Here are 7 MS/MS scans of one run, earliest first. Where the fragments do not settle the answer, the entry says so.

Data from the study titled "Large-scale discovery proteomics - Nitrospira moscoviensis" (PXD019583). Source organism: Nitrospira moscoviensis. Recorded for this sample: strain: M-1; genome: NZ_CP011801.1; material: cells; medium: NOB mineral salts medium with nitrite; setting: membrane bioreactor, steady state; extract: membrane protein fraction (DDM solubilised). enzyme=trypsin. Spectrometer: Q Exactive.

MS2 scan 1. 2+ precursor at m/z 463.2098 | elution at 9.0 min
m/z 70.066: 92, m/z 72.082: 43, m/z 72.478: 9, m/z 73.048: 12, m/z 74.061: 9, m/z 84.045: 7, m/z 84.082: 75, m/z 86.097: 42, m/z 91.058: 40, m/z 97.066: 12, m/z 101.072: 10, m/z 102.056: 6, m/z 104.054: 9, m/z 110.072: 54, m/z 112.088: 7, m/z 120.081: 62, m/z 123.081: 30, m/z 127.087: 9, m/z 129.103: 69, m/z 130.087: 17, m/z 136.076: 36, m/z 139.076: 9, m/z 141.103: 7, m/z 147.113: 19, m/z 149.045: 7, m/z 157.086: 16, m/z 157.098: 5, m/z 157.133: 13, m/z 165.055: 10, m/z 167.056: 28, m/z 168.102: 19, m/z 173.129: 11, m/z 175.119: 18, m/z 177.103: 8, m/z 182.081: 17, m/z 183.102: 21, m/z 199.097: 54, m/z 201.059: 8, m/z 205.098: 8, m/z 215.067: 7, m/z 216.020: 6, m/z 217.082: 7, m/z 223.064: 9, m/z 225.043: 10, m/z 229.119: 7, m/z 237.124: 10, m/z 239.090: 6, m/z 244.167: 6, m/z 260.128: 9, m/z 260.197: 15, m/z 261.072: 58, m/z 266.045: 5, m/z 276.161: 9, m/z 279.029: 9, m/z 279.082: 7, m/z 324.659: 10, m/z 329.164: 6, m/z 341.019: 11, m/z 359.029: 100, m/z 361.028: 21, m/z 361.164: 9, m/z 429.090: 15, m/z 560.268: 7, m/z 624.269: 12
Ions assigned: 70.07 imm P | 84.08 imm K-NH3 | 104.05 imm M | 120.08 imm F | 129.10 y1-H2O | 130.09 y1-NH3 | 147.11 y1 | 177.10 a2 | 205.10 b2 | 329.16 y7-CH4SO 2+ | 361.16 y7 2+ | 560.27 y6-CH4SO | 624.27 y6
Top candidate: FGPSGDM[Oxidation]AK
Probability correct: 90%
Mass error: +4.2 ppm
Bonds covered: 3 of 8

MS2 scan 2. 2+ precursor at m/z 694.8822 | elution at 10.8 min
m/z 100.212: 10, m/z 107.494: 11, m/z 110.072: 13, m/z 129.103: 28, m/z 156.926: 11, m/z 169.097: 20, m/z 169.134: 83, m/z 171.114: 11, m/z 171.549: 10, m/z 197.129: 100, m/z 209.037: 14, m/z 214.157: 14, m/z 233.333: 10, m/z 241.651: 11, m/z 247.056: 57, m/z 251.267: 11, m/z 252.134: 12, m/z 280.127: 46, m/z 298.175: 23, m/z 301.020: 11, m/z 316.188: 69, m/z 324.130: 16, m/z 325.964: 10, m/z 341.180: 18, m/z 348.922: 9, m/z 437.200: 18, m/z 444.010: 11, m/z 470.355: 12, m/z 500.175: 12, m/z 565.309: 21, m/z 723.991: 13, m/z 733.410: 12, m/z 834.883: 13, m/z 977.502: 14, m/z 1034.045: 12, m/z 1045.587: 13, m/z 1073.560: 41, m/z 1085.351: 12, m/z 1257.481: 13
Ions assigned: 110.07 imm H | 298.18 y3-H2O | 316.19 y3 | 324.13 int. HAD | 341.18 int. APTA | 565.31 b5 | 733.41 b7 | 1073.56 b11
Top candidate: IKHADPAPTAAPVT
Probability correct: 60%

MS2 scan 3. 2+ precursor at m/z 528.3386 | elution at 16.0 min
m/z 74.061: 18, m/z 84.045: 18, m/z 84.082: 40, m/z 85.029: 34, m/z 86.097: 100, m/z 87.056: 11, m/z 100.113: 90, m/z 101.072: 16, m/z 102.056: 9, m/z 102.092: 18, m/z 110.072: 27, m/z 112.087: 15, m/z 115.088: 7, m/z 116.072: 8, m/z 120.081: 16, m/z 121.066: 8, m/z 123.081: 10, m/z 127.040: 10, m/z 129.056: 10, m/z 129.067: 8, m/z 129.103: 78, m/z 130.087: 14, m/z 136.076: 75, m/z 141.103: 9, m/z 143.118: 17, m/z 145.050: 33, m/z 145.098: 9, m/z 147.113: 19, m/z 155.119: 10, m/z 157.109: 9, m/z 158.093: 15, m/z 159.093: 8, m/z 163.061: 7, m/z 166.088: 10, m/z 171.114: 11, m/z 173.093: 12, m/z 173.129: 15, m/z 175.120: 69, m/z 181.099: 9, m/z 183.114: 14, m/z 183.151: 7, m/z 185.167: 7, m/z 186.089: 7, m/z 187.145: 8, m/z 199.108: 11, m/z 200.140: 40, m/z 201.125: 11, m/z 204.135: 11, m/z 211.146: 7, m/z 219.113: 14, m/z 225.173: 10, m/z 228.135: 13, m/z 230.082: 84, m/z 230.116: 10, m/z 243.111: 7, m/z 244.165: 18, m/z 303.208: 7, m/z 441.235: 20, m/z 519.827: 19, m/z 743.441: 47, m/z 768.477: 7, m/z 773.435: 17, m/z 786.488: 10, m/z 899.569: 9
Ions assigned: 74.06 imm T | 84.05 imm Q-NH3 | 86.10 imm L/I | 101.07 imm Q | 112.09 imm R-NH3 | 157.11 y1-H2O | 158.09 y1-NH3 | 175.12 y1 | 519.83 parent-NH3 2+ | 768.48 b7 | 786.49 y7 | 899.57 y8
Top candidate: RLVGLQTLR
Probability correct: 99%
Mass error: +1.5 ppm
Bonds covered: 4 of 8

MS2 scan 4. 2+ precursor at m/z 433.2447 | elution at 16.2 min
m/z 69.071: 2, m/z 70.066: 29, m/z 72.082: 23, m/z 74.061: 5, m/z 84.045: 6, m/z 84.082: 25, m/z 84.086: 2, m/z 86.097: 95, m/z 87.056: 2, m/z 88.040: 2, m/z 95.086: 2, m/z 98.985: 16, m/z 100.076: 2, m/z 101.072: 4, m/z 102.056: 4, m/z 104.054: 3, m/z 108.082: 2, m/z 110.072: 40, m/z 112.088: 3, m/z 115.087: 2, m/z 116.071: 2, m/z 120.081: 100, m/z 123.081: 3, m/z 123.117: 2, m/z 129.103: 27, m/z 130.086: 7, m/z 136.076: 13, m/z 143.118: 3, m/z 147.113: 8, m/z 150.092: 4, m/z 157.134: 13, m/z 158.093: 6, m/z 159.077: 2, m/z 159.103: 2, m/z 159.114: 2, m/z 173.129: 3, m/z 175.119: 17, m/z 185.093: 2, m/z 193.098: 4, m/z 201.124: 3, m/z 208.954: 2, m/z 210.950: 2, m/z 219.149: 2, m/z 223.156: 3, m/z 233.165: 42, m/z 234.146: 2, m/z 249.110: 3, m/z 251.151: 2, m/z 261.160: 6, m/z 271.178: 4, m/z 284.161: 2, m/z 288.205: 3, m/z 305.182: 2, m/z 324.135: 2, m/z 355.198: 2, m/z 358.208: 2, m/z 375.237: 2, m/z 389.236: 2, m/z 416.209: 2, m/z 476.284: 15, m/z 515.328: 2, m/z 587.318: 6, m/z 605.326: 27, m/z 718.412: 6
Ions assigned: 74.06 imm T | 84.05 imm E-H2O | 86.10 imm L/I | 102.06 imm E | 112.09 imm R-NH3 | 120.08 imm F | 158.09 y1-NH3 | 173.13 int. SI-CO | 175.12 y1 | 201.12 int. SI | 233.17 a2 | 261.16 b2 | 271.18 y2-NH3 | 288.21 y2 | 358.21 y3-NH3 | 375.24 y3 | 476.28 y4 | 587.32 y5-H2O | 605.33 y5 | 718.41 y6
Top candidate: FLETSIR
Probability correct: 99%
Mass error: +5.0 ppm
Bonds covered: 6 of 6

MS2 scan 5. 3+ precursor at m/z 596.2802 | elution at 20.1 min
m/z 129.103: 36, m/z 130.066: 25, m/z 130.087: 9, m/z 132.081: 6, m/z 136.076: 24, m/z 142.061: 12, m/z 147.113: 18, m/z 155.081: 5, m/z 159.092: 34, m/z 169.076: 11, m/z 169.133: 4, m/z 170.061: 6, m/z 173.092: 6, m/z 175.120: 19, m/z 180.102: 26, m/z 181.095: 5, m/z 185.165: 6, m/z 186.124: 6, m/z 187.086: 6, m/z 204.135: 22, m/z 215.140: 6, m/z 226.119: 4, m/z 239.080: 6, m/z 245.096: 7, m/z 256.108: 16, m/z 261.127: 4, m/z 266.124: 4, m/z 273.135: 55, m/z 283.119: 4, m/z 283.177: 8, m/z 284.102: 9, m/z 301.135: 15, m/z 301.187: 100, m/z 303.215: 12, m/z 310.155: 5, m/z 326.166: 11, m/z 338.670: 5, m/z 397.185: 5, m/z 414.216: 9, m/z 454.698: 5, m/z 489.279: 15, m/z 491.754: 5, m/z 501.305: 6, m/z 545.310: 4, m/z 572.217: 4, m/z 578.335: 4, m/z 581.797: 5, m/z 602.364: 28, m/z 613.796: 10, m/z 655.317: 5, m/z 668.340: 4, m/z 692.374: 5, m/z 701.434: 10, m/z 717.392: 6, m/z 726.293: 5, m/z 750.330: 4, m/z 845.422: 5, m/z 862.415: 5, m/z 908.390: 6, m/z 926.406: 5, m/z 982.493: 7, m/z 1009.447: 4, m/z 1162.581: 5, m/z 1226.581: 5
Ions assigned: 129.10 y1-H2O | 130.09 y1-NH3 | 147.11 y1 | 155.08 int. PG | 159.09 imm W | 186.12 y2-H2O | 204.14 y2 | 245.10 int. M[Oxidation]P | 261.13 int. LM[Oxidation] | 266.12 int. HQ | 273.14 a2 | 283.12 b2-H2O | 283.18 y3-H2O | 284.10 b2-NH3 | 301.14 b2 | 301.19 y3 | 397.19 b3-NH3 | 414.22 b3 | 491.75 y9 2+ | 501.31 y5 | 581.80 y11-CH4SO 2+ | 613.80 y11 2+ | 726.29 int. PM[Oxidation]HQTD | 982.49 y9 | 1162.58 y11-CH4SO | 1226.58 y11
Top candidate: NWLM[Oxidation]PM[Oxidation]HQTDSLPGK
Probability correct: 98%
Mass error: +0.5 ppm
Bonds covered: 8 of 14

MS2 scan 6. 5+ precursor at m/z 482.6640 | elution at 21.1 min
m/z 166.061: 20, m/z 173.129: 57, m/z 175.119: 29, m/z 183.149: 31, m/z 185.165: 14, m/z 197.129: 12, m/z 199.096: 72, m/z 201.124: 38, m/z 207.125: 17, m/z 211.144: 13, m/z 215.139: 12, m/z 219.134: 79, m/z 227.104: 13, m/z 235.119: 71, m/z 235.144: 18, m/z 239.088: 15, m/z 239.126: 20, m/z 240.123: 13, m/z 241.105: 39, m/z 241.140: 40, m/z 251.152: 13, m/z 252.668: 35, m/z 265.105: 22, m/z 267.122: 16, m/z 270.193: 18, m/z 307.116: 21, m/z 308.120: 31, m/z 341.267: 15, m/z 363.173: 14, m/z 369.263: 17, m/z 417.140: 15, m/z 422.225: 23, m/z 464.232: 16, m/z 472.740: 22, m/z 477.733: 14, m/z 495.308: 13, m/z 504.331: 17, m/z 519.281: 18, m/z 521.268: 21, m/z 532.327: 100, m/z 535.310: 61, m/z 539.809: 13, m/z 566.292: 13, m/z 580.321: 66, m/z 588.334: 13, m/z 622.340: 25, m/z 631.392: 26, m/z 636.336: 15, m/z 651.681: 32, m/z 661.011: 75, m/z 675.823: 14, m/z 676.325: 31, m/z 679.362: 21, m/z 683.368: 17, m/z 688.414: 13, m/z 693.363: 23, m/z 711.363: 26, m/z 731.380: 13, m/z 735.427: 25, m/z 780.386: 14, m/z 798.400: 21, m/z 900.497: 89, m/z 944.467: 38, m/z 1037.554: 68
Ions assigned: 201.12 y2-H2O | 219.13 y2 | 270.19 b2 | 341.27 a3 | 369.26 b3 | 504.33 a4 | 519.28 b9 2+ | 532.33 b4 | 631.39 b5 | 636.34 b11 2+ | 661.01 b17 3+ | 688.41 b6 | 693.36 b18 3+ | 900.50 b8 | 1037.55 b9
Top candidate: LRVYVGPDHPHQAQRPEPISL
Probability correct: 99%
Mass error: +5.1 ppm
Bonds covered: 11 of 20

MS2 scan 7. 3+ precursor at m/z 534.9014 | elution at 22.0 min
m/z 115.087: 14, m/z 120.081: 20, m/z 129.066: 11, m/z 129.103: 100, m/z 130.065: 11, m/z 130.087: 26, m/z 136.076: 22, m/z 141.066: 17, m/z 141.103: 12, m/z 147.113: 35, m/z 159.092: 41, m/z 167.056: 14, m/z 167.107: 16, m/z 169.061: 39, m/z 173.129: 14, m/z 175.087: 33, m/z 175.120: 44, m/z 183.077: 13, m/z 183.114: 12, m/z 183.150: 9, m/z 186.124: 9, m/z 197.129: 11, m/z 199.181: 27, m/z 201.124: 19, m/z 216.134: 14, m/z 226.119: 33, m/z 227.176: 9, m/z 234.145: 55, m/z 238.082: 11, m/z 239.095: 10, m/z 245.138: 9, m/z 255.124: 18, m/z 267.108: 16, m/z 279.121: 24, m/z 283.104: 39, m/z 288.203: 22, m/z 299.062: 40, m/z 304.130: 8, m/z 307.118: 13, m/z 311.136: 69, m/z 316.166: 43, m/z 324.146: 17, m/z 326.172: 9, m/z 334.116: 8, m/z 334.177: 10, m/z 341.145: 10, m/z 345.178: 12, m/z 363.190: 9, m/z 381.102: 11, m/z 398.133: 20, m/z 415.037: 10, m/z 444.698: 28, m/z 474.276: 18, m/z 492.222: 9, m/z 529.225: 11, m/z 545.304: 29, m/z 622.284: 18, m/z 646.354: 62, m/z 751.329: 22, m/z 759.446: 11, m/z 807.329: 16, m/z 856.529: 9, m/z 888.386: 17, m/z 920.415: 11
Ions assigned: 129.10 y1-H2O | 130.09 y1-NH3 | 147.11 y1 | 159.09 imm W | 169.06 b2-H2O | 216.13 y2-H2O | 234.15 y2 | 283.10 b3-H2O | 345.18 y3-H2O | 363.19 y3 | 398.13 b4-H2O | 444.70 y7 2+ | 529.23 b5 | 622.28 y5 | 751.33 y6 | 888.39 y7
Top candidate: EGNDLWHEMQESK
Probability correct: 99%
Mass error: +2.7 ppm
Bonds covered: 7 of 12